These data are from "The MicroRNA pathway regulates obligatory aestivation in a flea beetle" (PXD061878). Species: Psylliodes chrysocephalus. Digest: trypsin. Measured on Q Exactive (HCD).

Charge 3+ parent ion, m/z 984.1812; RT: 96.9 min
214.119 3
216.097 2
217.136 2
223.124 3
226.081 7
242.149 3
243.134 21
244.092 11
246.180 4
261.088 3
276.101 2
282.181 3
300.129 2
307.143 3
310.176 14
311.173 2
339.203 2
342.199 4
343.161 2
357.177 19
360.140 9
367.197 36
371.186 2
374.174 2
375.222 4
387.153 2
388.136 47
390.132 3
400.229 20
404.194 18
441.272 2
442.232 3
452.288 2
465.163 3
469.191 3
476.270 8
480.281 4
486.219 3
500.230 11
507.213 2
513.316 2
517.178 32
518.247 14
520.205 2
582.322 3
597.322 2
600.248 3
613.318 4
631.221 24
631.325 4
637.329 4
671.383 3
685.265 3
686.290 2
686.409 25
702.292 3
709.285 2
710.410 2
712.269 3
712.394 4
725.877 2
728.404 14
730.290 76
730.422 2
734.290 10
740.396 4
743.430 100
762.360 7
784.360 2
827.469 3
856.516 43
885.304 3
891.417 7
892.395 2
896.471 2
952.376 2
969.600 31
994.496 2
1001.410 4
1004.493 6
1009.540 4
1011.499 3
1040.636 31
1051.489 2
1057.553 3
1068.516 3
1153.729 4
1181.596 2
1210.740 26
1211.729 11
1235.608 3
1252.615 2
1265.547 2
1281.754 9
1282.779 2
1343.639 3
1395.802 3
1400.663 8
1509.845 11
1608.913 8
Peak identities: {"int(NV)": 214.119, "int(EN-28)": 216.097, "int(EN-18)": 226.081, "int(AGL)": 242.149, "int(LE)": 243.134, "int(EN)": 244.092, "y2": 246.180, "int(NNA)": 300.129, "int(ENV)": 343.161, "int(LEN)": 357.177, "a3": 360.140, "int(MLE)": 374.174, "y3": 375.222, "int(GDVD)": 387.153, "b3": 388.136, "int(VDLL)": 441.272, "y4": 476.270, "b4": 517.178, "b5": 631.221, "y6": 686.409, "a6": 702.292, "b6-18": 712.269, "b6": 730.290, "y7": 743.430, "y8": 856.516, "b8-17": 885.304, "y9": 969.600, "b9": 1001.410, "y10": 1040.636, "y11": 1153.729, "y12": 1210.740, "y14": 1395.802, "y15": 1509.845, "y16": 1608.913}
Call: C(pyrocam)MLENVGDVDLLVNNAGLAILGPLTEVK
Confidence in the match: medium
Observed mass: 2949.522 Da